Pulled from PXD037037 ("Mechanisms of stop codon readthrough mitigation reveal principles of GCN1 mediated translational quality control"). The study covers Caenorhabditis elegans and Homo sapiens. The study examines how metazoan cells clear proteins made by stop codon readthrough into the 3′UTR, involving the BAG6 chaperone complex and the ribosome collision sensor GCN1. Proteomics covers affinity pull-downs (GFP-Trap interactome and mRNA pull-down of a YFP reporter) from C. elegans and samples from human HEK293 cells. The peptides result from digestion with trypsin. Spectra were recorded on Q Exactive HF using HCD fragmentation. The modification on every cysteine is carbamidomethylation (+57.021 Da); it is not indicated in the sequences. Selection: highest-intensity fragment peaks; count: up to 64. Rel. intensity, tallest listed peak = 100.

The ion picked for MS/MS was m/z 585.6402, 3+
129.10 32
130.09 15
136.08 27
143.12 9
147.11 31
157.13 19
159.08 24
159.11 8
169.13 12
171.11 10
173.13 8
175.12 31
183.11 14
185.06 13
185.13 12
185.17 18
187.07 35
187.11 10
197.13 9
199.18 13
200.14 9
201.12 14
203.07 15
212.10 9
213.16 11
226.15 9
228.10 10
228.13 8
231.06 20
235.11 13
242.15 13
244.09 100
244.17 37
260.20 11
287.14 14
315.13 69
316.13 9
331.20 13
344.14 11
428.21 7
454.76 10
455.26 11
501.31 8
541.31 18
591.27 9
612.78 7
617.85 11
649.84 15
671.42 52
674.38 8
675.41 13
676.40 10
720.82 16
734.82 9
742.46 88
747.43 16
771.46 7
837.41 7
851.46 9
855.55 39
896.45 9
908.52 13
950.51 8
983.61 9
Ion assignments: 244.17 = y2, 129.10 = y1-H2O, 147.11 = y1, 231.06 = b2, 649.84 = y12++, 130.09 = y1-NH3, 203.07 = a2, 331.20 = y3, 908.52 = y8, 455.26 = y8++ isotope, 617.85 = y12-CH4SO++, 344.14 = b3, 454.76 = y8++, 226.15 = y2-H2O, 771.46 = y7
Likeliest peptide: DDILGM[Oxidation]SVHVEVLSPK
Match confidence: 0.99
Calculated monoisotopic mass: 1753.8920 Da
Precursor error: +3.8 ppm
Explained intensity: 22%
Cleavages seen: 8 of 15
Protein's organism: Caenorhabditis elegans
Residues the ladder does not order: G5-V8, V10-L13